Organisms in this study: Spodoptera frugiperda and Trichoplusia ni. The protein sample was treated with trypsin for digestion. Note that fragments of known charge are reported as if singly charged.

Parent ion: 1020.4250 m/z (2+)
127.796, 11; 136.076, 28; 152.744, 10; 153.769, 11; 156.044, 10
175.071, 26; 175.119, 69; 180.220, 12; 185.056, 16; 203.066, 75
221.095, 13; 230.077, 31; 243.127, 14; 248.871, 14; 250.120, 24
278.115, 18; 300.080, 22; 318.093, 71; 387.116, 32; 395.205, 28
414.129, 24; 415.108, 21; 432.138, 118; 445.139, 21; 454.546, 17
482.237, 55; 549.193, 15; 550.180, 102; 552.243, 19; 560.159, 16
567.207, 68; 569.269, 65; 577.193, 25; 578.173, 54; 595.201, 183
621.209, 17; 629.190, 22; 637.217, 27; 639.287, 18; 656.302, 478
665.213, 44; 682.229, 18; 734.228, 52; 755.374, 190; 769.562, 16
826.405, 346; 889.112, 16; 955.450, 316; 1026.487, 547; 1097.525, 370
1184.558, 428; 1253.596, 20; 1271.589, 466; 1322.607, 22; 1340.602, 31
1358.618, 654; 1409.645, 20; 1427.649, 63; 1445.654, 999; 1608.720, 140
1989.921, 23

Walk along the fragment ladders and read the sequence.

A neutral mass of 2038.835 Da follows from the precursor at m/z 1020.4250 with charge 2+.

Beginning at water plus a proton (19.018), read the y ions from the C-terminus:
y1 175.119: +156.101 = R
y3 395.205: +220.086 = a gap that fits G + Y (order open)
y4 482.237: +87.032 = S
y5 569.269: +87.032 = S
y6 656.302: +87.033 = S
y7 755.374: +99.072 = V
y8 826.405: +71.031 = A
y9 955.450: +129.045 = E
y10 1026.487: +71.037 = A
y11 1097.525: +71.038 = A
y12 1184.558: +87.033 = S
y13 1271.589: +87.031 = S
y14 1358.618: +87.029 = S
y15 1445.654: +87.036 = S
y16 1608.720: +163.066 = Y
MH+ minus the last y ion: 431.12 = an unread stretch

From a start of one proton (1.007), the b ions read from the N-terminal end:
b2 203.066: +202.059 = a gap that fits A + M, or D + S (order open)
b3 318.093: +115.027 = D
b4 432.138: +114.045 = N
b5 595.201: +163.063 = Y
b6 682.229: +87.028 = S

Sequence with mass gaps: [gap 202.059]DNYSSSSAAEAVSSS[gap 220.086]R.

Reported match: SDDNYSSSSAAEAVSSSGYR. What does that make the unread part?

202.059 Da is SD, whose residues add up to 202.059.
220.086 Da is GY, whose residues add up to 220.085.
Calculated mass 2038.835 Da; observed 2038.835 Da.

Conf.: high
Peak annotations:
  136.076 immonium Y
  175.071 a2+
  175.119 y1+
  185.056 b2-H2O+
  203.066 b2+
  221.095 int GY
  230.077 int DN
  250.120 int NY-CO
  278.115 int NY
  300.080 b3-H2O+
  318.093 b3+
  395.205 y3+
  414.129 b4-H2O+
  415.108 b4-NH3+
  432.138 b4+
  482.237 y4+
  552.243 y5-NH3+
  567.207 a5+
  569.269 y5+
  577.193 b5-H2O+
  578.173 b5-NH3+
  595.201 b5+
  656.302 y6+
  665.213 b6-NH3+
  682.229 b6+
  755.374 y7+
  826.405 y8+
  955.450 y9+
  1026.487 y10+
  1097.525 y11+
  1184.558 y12+
  1271.589 y13+
  1340.602 y14-H2O+
  1358.618 y14+
  1427.649 y15-H2O+
  1445.654 y15+
  1608.720 y16+